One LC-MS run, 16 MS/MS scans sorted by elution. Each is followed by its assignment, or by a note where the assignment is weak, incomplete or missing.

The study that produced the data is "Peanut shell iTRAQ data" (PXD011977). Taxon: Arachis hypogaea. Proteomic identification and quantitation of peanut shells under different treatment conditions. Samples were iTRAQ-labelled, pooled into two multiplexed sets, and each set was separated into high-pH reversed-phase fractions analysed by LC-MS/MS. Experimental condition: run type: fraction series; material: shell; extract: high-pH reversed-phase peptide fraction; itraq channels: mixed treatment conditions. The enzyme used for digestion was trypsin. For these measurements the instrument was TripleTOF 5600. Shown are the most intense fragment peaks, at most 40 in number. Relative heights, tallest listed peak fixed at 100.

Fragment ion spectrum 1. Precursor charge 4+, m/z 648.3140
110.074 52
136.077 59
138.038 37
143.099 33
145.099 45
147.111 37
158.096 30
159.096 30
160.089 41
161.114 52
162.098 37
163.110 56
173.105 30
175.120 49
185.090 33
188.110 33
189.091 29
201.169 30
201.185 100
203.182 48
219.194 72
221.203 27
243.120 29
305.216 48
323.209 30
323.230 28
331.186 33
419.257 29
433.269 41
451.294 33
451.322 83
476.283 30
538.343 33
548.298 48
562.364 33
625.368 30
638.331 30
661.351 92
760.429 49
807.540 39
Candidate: [iTRAQ8plex]-GNNAVEAEATASQDATMSSK[iTRAQ8plex]
Certainty: medium, 75%
Explained peaks: [(661.351, "b4"), (451.322, "y1"), (760.429, "b5"), (305.216, "intact tag"), (538.343, "y2"), (476.283, "b2")]

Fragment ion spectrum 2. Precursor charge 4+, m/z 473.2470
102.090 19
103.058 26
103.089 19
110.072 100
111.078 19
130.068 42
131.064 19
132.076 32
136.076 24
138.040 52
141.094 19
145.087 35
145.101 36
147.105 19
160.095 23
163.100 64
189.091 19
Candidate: not identified

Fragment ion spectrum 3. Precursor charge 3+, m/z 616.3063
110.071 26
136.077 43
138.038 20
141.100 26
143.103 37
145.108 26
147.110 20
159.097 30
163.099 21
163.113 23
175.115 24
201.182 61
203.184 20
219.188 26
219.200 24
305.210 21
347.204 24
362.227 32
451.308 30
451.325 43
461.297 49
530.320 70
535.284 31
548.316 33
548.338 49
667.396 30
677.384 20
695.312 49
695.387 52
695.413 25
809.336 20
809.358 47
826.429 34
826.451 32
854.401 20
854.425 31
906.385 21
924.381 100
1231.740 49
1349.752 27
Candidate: no confident match

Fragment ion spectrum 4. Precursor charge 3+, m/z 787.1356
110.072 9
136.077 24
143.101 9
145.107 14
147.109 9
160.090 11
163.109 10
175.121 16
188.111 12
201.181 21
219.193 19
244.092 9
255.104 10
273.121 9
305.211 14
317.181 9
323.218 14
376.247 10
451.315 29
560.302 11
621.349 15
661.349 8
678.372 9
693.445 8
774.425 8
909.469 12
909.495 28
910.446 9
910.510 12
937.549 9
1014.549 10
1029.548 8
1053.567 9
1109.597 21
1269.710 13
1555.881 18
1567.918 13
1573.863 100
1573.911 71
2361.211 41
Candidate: no reliable match

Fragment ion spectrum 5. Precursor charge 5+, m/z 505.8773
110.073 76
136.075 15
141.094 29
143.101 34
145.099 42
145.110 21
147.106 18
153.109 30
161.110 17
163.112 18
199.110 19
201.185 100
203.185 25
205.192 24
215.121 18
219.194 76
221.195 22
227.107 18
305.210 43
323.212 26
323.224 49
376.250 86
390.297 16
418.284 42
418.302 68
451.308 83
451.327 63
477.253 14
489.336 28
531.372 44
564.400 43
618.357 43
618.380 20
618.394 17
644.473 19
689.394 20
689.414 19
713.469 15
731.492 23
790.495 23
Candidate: unidentified

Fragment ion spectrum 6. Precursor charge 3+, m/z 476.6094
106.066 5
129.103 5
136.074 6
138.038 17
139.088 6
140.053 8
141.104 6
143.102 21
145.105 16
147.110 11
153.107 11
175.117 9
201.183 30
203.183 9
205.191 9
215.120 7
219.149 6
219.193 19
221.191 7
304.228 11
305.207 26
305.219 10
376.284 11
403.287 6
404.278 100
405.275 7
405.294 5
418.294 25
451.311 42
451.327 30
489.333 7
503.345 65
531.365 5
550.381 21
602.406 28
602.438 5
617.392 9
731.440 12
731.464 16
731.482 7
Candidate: unassigned

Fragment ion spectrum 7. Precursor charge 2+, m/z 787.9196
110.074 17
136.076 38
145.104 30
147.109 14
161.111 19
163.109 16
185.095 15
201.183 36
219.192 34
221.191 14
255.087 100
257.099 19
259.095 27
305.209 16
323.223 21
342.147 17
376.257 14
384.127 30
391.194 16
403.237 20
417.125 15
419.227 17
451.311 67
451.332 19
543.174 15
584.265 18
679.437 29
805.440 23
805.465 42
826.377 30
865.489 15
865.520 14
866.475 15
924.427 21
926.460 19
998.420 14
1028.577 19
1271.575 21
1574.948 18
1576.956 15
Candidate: not identified

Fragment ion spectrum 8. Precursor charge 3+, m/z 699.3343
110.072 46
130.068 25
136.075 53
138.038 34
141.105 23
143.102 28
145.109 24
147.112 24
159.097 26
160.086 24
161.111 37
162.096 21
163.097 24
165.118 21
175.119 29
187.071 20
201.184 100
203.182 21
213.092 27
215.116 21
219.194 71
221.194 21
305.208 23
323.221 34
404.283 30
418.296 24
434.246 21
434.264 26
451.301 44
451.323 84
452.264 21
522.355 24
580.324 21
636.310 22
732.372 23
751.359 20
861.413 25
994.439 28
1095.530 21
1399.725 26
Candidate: [iTRAQ8plex]-VGPSETMLDSMGDPISR
Certainty: very low, 30%
Close rivals: [iTRAQ8plex]-GC[Carbamidomethyl]NAINRC[Carbamidomethyl]RGGGGFTHG isolated at M+1 (very low, 15%)
More than one peptide fits the precursor and some of the fragments.
Explained peaks (best match): [(404.283, "b1"), (175.119, "y1")]

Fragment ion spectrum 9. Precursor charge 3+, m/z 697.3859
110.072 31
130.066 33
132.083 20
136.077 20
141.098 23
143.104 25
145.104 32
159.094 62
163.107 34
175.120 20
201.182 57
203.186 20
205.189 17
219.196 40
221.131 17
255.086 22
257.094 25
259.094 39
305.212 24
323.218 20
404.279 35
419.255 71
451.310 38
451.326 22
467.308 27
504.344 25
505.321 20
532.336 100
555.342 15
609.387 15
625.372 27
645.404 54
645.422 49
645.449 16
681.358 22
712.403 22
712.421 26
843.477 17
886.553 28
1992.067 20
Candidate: no confident match

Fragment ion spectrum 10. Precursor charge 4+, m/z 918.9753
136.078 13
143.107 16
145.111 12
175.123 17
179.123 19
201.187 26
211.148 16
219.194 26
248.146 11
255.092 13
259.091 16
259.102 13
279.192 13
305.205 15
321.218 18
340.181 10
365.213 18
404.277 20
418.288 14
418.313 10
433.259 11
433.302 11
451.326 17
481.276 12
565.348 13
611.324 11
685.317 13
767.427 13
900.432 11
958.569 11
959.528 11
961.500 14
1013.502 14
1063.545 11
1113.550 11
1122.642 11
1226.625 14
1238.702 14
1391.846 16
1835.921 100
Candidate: unassigned

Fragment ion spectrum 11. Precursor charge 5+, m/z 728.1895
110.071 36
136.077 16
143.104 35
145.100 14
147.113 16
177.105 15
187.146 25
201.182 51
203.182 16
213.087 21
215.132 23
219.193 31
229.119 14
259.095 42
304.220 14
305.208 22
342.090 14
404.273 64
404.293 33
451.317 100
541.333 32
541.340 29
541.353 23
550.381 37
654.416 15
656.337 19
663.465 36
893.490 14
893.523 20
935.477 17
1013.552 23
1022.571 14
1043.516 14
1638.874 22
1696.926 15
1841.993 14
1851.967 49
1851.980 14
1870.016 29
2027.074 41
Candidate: no peptide assigned

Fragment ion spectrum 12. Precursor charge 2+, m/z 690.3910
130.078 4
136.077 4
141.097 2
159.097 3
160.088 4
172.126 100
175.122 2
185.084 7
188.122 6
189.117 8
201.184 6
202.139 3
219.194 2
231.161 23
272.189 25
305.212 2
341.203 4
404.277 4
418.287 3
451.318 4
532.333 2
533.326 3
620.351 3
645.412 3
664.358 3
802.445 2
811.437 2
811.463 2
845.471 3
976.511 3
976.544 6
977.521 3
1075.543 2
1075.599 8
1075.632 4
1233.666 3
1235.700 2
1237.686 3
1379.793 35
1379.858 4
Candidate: [iTRAQ8plex]-VMEFLALPR
Certainty: low, 40%
Explained peaks: [(976.544, "y8"), (404.277, "b1"), (664.358, "b3"), (305.212, "intact tag"), (811.437, "b4"), (175.122, "y1")]

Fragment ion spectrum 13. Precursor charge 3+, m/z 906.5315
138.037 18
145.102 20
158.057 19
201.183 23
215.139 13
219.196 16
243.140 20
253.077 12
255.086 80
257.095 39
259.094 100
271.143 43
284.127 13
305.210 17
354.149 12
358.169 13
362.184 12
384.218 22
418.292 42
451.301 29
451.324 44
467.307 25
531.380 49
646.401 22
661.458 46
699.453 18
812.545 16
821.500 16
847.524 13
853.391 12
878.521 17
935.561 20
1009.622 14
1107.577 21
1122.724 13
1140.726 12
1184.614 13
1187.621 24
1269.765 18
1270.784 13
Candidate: none found

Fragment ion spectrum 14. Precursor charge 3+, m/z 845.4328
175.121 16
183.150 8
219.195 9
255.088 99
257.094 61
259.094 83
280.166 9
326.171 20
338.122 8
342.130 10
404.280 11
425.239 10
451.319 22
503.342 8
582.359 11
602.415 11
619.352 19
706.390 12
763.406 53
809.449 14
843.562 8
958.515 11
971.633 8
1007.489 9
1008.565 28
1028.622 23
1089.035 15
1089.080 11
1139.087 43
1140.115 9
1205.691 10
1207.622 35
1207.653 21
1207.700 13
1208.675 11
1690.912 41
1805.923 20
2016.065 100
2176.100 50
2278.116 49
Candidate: [iTRAQ8plex]-SGAAATEDLLETLGDFTSK[iTRAQ8plex]
Certainty: low, 55%
Close rivals: [iTRAQ8plex]-VTTSFYRNSTSDNSSMK[iTRAQ8plex] isolated at M+1 (very low, 15%)
More than one peptide fits the precursor and some of the fragments.
Explained peaks (best match): [(451.319, "y1"), (958.515, "y6"), (1007.489, "b8")]

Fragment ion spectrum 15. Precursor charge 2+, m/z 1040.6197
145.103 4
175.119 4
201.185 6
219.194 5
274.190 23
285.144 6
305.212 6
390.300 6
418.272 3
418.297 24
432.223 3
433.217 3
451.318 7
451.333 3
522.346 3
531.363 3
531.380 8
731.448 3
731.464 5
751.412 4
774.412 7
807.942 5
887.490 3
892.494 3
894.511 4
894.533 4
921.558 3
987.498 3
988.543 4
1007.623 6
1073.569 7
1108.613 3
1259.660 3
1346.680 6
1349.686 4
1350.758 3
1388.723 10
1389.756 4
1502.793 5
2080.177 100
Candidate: none found

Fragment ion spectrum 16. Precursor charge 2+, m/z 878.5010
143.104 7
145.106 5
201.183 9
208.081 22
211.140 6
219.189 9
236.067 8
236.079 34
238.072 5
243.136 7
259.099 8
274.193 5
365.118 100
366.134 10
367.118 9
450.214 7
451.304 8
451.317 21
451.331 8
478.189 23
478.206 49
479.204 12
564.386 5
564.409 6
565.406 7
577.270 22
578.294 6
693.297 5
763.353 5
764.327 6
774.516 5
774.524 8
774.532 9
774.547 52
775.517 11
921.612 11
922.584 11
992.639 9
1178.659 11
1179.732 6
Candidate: [Acetyl]-M[Oxidation]LFARSAFPLIK[iTRAQ8plex]
Certainty: fairly high, 90%
Precursor error: -10.6 ppm
Intensity explained: 11%
Taxon: Arachis hypogaea
Stretches of unproven order: M1-F3, A4-S6, P9-L10
Explained peaks: [(451.317, "y1"), (921.612, "y5"), (992.639, "y6"), (774.532, "y4"), (450.214, "b3"), (564.409, "y2")]